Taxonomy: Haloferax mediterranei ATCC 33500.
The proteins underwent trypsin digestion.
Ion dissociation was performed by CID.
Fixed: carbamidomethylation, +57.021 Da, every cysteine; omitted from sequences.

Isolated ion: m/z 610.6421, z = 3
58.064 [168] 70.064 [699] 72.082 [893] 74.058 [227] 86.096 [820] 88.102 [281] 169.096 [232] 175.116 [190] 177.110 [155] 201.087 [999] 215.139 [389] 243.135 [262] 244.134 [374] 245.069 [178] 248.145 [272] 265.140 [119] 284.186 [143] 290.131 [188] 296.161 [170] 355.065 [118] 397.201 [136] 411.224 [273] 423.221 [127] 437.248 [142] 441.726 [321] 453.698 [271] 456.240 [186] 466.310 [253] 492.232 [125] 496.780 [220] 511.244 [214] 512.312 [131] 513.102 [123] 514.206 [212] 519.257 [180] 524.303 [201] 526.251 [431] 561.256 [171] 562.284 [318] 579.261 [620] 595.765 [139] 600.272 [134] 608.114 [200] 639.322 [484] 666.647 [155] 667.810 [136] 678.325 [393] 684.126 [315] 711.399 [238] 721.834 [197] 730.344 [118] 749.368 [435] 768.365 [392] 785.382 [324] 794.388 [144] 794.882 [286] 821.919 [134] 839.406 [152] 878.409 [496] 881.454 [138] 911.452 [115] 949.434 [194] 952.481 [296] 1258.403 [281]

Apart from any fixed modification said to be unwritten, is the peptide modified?
No, there is none to report.

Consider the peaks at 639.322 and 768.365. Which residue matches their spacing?
Taking the difference yields 129.043, in agreement with glutamate (E), residue mass 129.043.

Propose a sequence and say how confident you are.
LEPALDELAEAVSDETK
Conf.: 0.99

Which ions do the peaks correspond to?
imm. P = 70.06, imm. V = 72.08, imm. L/I = 86.10, int. PA = 169.10, int. AE = 201.09, a2 = 215.14, b2 = 243.14, y5++ = 290.13, b4 = 411.22, y4 = 492.23, b5 = 524.30, int. PALDE = 526.25, y5-H2O = 561.26, y5 = 579.26, b6 = 639.32, y6 = 678.33, y7 = 749.37, b7 = 768.37, y15-H2O++ = 785.38, y15++ = 794.39, y8 = 878.41, b8 = 881.45, y9 = 949.43, b9 = 952.48

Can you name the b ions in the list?
b2, b4, b5, b6, b7, b8 and b9.

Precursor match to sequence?
With a calculated m/z of 610.6387, the error comes to +5.6 ppm.